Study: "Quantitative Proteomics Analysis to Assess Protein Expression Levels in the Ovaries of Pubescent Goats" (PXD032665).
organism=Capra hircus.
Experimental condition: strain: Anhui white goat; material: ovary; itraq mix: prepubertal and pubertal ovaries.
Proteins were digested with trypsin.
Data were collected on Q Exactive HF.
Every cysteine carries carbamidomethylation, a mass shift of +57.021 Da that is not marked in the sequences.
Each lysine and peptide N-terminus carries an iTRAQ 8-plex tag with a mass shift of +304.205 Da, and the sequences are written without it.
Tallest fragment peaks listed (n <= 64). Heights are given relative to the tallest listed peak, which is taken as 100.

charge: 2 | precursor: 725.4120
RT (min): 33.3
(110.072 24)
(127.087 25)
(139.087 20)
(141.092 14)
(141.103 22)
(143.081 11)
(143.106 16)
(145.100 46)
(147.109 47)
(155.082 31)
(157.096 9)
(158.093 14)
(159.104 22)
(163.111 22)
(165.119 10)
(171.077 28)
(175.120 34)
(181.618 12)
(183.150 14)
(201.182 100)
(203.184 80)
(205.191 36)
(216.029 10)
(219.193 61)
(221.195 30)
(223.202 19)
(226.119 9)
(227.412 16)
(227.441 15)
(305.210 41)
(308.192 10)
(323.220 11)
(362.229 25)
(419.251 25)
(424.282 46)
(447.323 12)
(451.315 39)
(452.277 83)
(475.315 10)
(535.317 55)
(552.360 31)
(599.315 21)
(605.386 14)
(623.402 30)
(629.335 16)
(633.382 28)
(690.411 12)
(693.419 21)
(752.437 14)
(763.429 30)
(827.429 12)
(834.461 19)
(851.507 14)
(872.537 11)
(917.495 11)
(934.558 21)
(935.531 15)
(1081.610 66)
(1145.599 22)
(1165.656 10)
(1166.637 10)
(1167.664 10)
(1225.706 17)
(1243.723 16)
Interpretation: FM(+15.99)VEATK (99%)
Mods: oxidation on M2 | Elemental formula: C51[13C]14H108N14[15N]2O18S | Calculated mass: 1448.8159 Da | Precursor mass error: -4.4 ppm | Intensity explained: 26% | Cleavages seen: 6 of 6 | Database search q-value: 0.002 | Neutral mass: 1448.809 Da | Order taken from the database: none
Peak labels: {"intact tag": 305.210, "a1": 424.282, "y1": 451.315, "b1": 452.277, "b2-CH4SO": 535.317, "y2": 552.360, "b2": 599.315, "y3-H2O": 605.386, "y3": 623.402, "y4": 752.437, "b4": 827.429, "b5-CH4SO": 834.461, "y5": 851.507}